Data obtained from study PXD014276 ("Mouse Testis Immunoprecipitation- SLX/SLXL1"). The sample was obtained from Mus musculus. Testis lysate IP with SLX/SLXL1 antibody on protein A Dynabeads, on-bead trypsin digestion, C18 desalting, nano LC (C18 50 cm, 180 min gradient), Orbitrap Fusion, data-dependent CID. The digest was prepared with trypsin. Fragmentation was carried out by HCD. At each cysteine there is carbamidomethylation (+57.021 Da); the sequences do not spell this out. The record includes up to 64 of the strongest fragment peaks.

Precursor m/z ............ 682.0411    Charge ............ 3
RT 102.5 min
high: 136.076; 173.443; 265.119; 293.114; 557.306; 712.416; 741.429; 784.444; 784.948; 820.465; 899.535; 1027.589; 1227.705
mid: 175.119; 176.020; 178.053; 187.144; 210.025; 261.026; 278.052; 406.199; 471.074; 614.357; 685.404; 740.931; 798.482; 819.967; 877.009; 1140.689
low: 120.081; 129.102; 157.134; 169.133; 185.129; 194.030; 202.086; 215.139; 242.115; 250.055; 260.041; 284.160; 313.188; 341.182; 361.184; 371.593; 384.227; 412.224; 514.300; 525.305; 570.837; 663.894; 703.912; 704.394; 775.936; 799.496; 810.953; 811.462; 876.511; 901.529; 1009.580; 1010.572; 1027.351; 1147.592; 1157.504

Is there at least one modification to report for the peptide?
No, there is none to report.

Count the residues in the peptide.
19 amino acid residues.

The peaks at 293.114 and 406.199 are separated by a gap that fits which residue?
Measured gap 113.085 versus residue mass 113.084: a match to leucine or isoleucine (L/I).

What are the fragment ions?
136.076 is Y immonium, 157.134 is IA-CO internal, 175.119 is y1, 185.129 is IA internal, 187.144 is TL-CO internal, 215.139 is TL internal, 242.115 is SGP internal, 265.119 is a2, 284.160 is PVS internal, 293.114 is b2, 341.182 is SGPV internal, 361.184 is y3, 406.199 is b3, 514.300 is y9(2+), 525.305 is PVSLQ internal, 557.306 is y5, 570.837 is y10(2+), 614.357 is y11(2+), 663.894 is y12(2+), 685.404 is y6, 703.912 is y13-NH3(2+), 712.416 is y13(2+), 740.931 is y14(2+), 741.429 is y14(2+) iso1, 775.936 is y15-NH3(2+), 784.444 is y15(2+), 784.948 is y15(2+) iso1, 798.482 is y7, 810.953 is y16-H2O(2+), 811.462 is y16-NH3(2+), 819.967 is y16(2+), 820.465 is y16(2+) iso1, 876.511 is y17(2+), 877.009 is y17(2+) iso1, 899.535 is y8, 1009.580 is y9-H2O, 1010.572 is y9-NH3, 1027.589 is y9, 1140.689 is y10, 1227.705 is y11

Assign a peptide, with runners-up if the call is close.
YEIASGPVSLQTLKPVADR
Reliability: 0.99